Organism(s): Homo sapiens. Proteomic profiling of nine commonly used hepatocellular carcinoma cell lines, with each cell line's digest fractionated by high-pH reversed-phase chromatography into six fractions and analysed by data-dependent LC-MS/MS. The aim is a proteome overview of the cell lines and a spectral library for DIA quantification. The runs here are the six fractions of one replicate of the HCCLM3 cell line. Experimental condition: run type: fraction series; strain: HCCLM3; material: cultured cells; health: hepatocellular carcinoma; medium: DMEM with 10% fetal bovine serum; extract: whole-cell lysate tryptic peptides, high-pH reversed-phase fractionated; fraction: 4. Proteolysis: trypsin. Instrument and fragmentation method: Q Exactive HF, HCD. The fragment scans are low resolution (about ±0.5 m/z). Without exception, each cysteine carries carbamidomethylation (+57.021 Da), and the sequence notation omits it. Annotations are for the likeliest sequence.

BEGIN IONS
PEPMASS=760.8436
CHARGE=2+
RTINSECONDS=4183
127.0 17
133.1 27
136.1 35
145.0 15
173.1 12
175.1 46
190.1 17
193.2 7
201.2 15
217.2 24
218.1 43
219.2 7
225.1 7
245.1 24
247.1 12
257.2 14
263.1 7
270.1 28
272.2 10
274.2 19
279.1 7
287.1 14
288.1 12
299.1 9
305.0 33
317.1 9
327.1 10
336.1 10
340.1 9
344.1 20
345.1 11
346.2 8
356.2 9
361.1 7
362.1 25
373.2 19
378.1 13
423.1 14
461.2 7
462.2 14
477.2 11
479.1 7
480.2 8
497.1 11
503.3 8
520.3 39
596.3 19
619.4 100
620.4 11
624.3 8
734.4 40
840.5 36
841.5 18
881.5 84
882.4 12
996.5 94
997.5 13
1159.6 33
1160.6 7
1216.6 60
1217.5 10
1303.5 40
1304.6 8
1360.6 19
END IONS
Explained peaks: 133.1 a1+ | 136.1 immonium Y | 175.1 y1+ | 190.1 a2+ | 218.1 b2+ | 257.2 y2-NH3+ | 274.2 y2+ | 287.1 b3-H2O+ | 305.0 b3+ | 344.1 b4-H2O+ | 356.2 y3-NH3+ | 362.1 b4+ | 373.2 y3+ | 497.1 a5+ | 503.3 y4-NH3+ | 520.3 y4+ | 619.4 y5+ | 620.4 y5+ iso1 | 734.4 y6+ | 881.5 y7+ | 882.4 y7+ iso1 | 996.5 y8+ | 997.5 y8+ iso1 | 1159.6 y9+ | 1160.6 y9+ iso1 | 1216.6 y10+ | 1217.5 y10+ iso1 | 1303.5 y11+ | 1304.6 y11+ iso1 | 1360.6 y12+
Match: CGSGYDFDVFVVR 99%
Modifications: only the fixed ones
Error: -2.6 ppm
Share of listed intensity explained: 68%
Source protein: NADH dehydrogenase [ubiquinone] flavoprotein 1, mitochondrial (NDUFV1, P49821)
Taxon: Homo sapiens
Measured neutral mass: 1519.673 Da